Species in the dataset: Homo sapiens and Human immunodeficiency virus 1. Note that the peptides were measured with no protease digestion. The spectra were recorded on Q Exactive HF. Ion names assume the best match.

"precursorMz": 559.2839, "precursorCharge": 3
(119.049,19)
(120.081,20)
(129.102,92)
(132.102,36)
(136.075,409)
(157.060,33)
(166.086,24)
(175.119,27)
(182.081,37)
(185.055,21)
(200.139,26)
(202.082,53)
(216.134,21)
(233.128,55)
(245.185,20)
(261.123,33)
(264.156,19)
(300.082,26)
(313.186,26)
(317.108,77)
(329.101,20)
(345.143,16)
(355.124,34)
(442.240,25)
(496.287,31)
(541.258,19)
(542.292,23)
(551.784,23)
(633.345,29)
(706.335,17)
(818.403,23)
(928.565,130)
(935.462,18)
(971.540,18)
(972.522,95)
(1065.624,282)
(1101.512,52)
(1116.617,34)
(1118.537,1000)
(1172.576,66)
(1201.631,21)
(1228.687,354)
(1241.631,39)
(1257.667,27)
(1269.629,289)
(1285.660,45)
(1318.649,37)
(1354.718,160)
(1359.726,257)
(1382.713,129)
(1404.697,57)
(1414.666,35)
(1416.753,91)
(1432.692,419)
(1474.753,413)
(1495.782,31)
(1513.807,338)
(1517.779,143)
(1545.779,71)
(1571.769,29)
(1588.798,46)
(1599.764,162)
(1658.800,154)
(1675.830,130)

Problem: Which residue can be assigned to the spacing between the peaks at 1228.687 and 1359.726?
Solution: They sit 131.039 apart, and that matches methionine (M) (residue mass 131.040).

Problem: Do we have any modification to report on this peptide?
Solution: No modifications to list.

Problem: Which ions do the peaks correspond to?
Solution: 136.08 [imm Y]; 175.12 [y1]; 185.06 [b2-NH3]; 202.08 [b2]; 300.08 [b3-NH3]; 313.19 [internal ALQ]; 317.11 [b3]; 928.57 [y8]; 1065.62 [y9]; 1228.69 [y10]; 1359.73 [y11]; 1474.75 [y12]; 1571.77 [y13-NH3]; 1588.80 [y13]; 1675.83 [p]

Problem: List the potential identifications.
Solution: SNDMYHSRALQVVR
Posterior probability: 0.99
Close rivals: n/a

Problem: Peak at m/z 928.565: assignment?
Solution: The peak at m/z 928.565 is y8: the last 8 residues (SRALQVVR), charge 1+.

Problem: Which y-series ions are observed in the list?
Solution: y1, y8, y9, y10, y11, y12 and y13.

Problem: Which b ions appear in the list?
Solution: b2 and b3.

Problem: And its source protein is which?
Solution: Cystatin-C (CST3, P01034, Homo sapiens), residues 64 to 77.